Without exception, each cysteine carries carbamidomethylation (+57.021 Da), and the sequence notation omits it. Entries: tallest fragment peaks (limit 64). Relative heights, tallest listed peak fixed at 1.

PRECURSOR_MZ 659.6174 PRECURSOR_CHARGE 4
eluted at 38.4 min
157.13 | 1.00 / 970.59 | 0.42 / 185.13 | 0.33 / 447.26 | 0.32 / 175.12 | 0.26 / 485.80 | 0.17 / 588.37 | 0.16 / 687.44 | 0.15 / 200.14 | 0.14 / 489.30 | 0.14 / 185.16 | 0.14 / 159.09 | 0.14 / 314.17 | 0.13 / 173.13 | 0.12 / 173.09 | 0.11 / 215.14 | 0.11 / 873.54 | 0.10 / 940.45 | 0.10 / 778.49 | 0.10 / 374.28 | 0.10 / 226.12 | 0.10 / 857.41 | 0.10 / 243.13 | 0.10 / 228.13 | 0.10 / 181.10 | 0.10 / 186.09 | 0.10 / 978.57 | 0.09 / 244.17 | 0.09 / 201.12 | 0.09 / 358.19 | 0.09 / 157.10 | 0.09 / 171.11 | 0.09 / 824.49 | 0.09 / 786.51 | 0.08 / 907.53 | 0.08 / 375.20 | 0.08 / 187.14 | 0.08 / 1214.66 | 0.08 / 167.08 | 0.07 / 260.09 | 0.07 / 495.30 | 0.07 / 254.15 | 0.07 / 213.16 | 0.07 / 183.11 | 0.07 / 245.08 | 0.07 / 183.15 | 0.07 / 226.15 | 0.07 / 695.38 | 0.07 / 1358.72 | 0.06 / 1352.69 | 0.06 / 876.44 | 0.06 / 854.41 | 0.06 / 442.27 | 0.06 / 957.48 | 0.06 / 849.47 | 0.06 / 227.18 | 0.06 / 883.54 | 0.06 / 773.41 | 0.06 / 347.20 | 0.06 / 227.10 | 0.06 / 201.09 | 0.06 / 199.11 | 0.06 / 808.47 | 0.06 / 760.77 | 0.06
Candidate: AIEAPLRQIVANSGDEPSVVVDKVK via the M+1 peak
How sure: highly likely
Modifications: none; Calculated monoisotopic mass: 2633.4388 Da; Share of listed intensity explained: 41%; Bond coverage: 11 of 24; Observed mass: 2634.440 Da (M+1 peak); Residues the ladder does not order: A1-I2, A4-N12, S13-G14, D15-E16, K23-K25
Peak annotations: y3 at 374.28, y4 at 489.30, y5 at 588.37, y6 at 687.44, y7 at 786.51, y8 at 873.54, y9 at 970.59, y9++ at 485.80, y11 at 1214.66, y13 at 1358.72, b2 at 185.13, b3 at 314.17, a2 at 157.13, internal SGD at 260.09, internal VVDK at 442.27

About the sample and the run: Proteolysis: trypsin. Note that the data were acquired on Orbitrap Fusion Lumos with HCD fragmentation.